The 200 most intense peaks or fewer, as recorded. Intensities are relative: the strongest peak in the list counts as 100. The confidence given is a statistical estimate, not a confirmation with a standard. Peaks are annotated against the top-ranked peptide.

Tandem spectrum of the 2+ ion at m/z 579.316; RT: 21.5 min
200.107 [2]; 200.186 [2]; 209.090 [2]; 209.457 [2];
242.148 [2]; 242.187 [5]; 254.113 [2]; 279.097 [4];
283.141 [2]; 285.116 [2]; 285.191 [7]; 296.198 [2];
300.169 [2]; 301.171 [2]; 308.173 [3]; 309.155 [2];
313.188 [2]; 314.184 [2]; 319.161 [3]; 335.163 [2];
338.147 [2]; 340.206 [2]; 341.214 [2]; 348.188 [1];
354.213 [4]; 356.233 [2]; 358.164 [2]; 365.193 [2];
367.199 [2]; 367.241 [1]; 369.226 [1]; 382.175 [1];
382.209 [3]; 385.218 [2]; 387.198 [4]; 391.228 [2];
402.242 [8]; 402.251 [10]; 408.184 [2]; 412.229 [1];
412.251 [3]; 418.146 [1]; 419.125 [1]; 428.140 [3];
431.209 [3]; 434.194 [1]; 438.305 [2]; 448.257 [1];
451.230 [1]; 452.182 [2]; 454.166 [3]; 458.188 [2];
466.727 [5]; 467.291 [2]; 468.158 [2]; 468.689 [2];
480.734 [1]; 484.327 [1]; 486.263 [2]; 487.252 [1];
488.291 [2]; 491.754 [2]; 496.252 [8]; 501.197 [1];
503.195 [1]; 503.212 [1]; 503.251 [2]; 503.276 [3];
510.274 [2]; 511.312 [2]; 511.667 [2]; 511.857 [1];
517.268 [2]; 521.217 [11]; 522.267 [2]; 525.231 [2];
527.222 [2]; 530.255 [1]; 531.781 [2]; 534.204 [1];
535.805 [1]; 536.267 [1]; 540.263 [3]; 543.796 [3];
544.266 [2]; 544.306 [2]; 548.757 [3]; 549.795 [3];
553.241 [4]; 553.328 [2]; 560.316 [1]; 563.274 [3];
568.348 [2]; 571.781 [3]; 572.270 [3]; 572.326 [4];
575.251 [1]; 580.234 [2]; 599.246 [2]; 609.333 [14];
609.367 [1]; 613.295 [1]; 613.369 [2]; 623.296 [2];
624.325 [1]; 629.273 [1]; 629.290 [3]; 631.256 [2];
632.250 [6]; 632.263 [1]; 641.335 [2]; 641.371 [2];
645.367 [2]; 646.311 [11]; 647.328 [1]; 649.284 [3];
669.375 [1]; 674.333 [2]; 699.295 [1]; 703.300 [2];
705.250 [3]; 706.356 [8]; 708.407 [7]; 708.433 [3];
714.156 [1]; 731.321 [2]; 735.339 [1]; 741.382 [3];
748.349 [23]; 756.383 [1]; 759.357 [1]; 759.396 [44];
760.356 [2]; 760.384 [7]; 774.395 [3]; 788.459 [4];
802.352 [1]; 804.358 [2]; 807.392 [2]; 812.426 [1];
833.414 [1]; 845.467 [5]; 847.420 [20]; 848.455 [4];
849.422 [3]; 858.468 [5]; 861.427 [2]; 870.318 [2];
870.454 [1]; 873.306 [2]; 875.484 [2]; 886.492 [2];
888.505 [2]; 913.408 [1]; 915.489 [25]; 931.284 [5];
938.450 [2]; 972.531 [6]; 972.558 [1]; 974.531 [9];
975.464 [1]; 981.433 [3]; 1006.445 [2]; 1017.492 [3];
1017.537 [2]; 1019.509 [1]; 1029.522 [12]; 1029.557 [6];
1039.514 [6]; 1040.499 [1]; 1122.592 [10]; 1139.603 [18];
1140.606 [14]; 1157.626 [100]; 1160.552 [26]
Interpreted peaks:
1157.626  prec+
759.396  y6+
915.489  y8+
1029.522  y9+
646.311  y5+
402.242  y3+
858.468  y7+
382.209  b4-NH3+
741.382  y6-H2O+
629.290  y5-NH3+
517.268  y4+
385.218  y3-NH3+
283.141  b3-NH3+
300.169  b3+
756.383  b7+
624.325  b6-NH3+
Call: KNGVLEDNLR
Confidence: near certain
Formula: C48H84N16O17
Monoisotopic mass: 1156.6200 Da
Matched intensity: 31%
Cleavages seen: 7 of 9
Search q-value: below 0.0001
Protein match: L-lysine/L-arginine carboxypeptidase (CCNA_02754, A0A0H3CAM5)
Protein positions: 310-319
Organism: Caulobacter vibrioides
Stretches of unproven order: N8-R10

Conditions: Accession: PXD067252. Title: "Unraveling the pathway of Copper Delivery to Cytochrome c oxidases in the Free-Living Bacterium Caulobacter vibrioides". The specimen is from Caulobacter vibrioides NA1000. Sample conditions: strain: NA1000; material: whole cells. Proteins were cut into peptides with trypsin. Note that the instrument was timsTOF Pro.